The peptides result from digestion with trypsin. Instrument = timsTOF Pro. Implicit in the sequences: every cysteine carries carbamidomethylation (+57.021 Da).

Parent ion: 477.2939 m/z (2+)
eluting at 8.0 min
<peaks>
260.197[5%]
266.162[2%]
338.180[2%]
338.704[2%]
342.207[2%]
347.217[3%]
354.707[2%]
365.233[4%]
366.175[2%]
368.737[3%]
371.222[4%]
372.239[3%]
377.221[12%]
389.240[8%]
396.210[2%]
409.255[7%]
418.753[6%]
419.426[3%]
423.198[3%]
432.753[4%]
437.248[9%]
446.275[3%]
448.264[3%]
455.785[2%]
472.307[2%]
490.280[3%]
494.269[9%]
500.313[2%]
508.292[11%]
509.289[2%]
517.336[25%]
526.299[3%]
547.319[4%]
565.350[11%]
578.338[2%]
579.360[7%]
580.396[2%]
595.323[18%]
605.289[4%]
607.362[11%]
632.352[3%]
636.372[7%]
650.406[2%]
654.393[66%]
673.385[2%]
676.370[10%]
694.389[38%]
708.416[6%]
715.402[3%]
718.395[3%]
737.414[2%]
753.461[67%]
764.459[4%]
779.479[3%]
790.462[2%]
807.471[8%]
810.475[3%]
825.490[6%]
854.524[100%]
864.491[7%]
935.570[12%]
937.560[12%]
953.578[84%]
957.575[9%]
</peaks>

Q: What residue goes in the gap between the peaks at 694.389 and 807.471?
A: The gap is 113.082, which matches leucine or isoleucine (L/I), residue mass 113.084.

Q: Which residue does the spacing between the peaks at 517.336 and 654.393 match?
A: Gap 137.057: histidine (H), residue mass 137.059.

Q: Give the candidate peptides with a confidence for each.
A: VTVHKEIK [high, 99%]

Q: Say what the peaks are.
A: y2 = 260.197 | int(HK) = 266.162 | int(TVH) = 338.180 | int(VHK) = 365.233 | y3 = 389.240 | a4 = 409.255 | y7-H2O^2 = 418.753 | b4 = 437.248 | int(VHKE) = 494.269 | y4-NH3 = 500.313 | int(HKEI) = 508.292 | y4 = 517.336 | b5 = 565.350 | y5 = 654.393 | b6-H2O = 676.370 | b6 = 694.389 | y6 = 753.461 | a7 = 779.479 | b7 = 807.471 | prec = 953.578

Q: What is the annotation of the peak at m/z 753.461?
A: m/z 753.461 represents y6, namely the last 6 residues (VHKEIK), charge 1+.